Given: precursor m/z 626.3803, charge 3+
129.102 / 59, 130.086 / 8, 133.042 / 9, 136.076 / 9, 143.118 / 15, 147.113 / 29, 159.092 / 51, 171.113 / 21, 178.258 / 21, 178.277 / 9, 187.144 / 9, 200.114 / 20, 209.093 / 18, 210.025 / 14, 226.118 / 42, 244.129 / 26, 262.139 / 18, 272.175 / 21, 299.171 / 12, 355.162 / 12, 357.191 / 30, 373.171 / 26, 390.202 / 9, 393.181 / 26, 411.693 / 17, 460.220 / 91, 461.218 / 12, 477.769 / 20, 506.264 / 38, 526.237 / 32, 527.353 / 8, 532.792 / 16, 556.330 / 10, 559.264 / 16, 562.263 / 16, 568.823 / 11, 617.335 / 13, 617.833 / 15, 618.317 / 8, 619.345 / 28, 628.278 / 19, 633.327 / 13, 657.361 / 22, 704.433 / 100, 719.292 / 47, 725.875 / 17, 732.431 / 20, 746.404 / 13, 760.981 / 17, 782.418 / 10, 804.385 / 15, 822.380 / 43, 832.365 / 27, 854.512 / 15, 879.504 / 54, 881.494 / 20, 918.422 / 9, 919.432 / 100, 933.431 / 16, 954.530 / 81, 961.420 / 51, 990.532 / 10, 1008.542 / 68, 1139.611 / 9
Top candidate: GLWIPEGEKVKIPVAIK
Match confidence: 90%
Elemental formula: C90H149N21O22; Mass error: +0.2 ppm; Explained intensity: 22%; Bonds covered: 6 of 16; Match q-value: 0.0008; Taxon: Mus musculus; Precursor neutral mass: 1876.119 Da; Order not fixed by the main ion series: G1-L2, P5-K11, P13-I16
Assigned peaks:
129.102 / 59 y(1)-18, 130.086 / 8 y(1)-17, 133.042 / 9 none, 136.076 / 9 none, 143.118 / 15 a(2), 147.113 / 29 y(1), 159.092 / 51 W immonium, 171.113 / 21 b(2), 178.258 / 21 none, 178.277 / 9 none, 187.144 / 9 none, 200.114 / 20 none, 209.093 / 18 none, 210.025 / 14 none, 226.118 / 42 none, 244.129 / 26 none, 262.139 / 18 none, 272.175 / 21 none, 299.171 / 12 none, 355.162 / 12 none, 357.191 / 30 b(3), 373.171 / 26 none, 390.202 / 9 none, 393.181 / 26 none, 411.693 / 17 none, 460.220 / 91 none, 461.218 / 12 none, 477.769 / 20 none, 506.264 / 38 none, 526.237 / 32 none, 527.353 / 8 y(5), 532.792 / 16 none, 556.330 / 10 none, 559.264 / 16 none, 562.263 / 16 none, 568.823 / 11 none, 617.335 / 13 none, 617.833 / 15 none, 618.317 / 8 none, 619.345 / 28 b(11)^2, 628.278 / 19 none, 633.327 / 13 none, 657.361 / 22 none, 704.433 / 100 y(13)^2, 719.292 / 47 none, 725.875 / 17 none, 732.431 / 20 none, 746.404 / 13 none, 760.981 / 17 y(14)^2, 782.418 / 10 none, 804.385 / 15 none, 822.380 / 43 none, 832.365 / 27 none, 854.512 / 15 none, 879.504 / 54 none, 881.494 / 20 none, 918.422 / 9 none, 919.432 / 100 none, 933.431 / 16 none, 954.530 / 81 none, 961.420 / 51 none, 990.532 / 10 none, 1008.542 / 68 none, 1139.611 / 9 none
Looks chimeric with: DKEFLILMDK, 2+, precursor 626.34. Ions: b(2) (244.13), y(2) (262.14), b(3) (373.17), y(3) (393.18), y(4) (506.26), b(5) (633.33), y(6) (732.43), b(6) (746.40), y(7) (879.50), b(8) (990.53), y(8) (1008.54)

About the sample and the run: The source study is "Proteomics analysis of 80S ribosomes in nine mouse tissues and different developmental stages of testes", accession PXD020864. This sample is of Mus musculus origin. The sample: material: liver; time: adult; extract: 80S ribosome (monosome) proteins. Digestion protease: trypsin. Peptides were fragmented with HCD and the spectra were recorded on Orbitrap Fusion Lumos.